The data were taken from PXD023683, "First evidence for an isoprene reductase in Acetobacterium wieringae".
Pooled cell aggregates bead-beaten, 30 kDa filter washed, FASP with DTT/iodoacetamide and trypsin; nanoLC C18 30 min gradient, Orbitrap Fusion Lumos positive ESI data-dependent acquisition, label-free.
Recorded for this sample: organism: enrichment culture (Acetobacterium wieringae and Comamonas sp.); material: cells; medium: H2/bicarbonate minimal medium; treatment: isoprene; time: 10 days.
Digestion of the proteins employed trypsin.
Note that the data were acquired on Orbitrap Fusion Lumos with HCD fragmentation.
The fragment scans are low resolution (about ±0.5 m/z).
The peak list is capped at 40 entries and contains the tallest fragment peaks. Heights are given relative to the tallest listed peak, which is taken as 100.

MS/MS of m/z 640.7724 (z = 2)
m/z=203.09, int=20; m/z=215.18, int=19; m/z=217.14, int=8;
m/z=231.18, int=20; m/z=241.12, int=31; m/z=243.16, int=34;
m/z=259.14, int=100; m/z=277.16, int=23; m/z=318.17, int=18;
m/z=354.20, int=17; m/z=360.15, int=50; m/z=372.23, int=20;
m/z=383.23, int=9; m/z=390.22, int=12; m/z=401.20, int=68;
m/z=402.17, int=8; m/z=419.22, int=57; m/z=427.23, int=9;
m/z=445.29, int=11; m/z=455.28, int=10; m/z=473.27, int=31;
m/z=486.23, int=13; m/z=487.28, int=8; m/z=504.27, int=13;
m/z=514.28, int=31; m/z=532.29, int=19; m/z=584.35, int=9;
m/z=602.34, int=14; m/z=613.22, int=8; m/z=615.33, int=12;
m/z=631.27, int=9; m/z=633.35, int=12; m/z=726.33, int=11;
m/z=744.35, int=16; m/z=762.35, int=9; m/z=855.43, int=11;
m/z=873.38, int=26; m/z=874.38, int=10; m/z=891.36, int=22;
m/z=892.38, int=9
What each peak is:
m/z 277.16: y2
m/z 390.22: y3
m/z 203.09: b2
m/z 318.17: b3
m/z 419.22: b4
m/z 532.29: b5
m/z 633.35: b6
m/z 762.35: b7
m/z 891.36: b8
m/z 259.14: y2-H2O
m/z 372.23: y3-H2O
m/z 401.20: b4-H2O
m/z 514.28: b5-H2O
m/z 615.33: b6-H2O
m/z 744.35: b7-H2O
m/z 873.38: b8-H2O
m/z 504.27: a5
m/z 402.17: b4-H2O iso1
m/z 874.38: b8-H2O iso1
m/z 892.38: b8 iso1
Peptide matches: {"SDDTITEELEE": "near certain"}
PTMs: none; Precursor error: -0.1 ppm; Cleavages seen: 8 of 10; Order taken from the database: S1-D2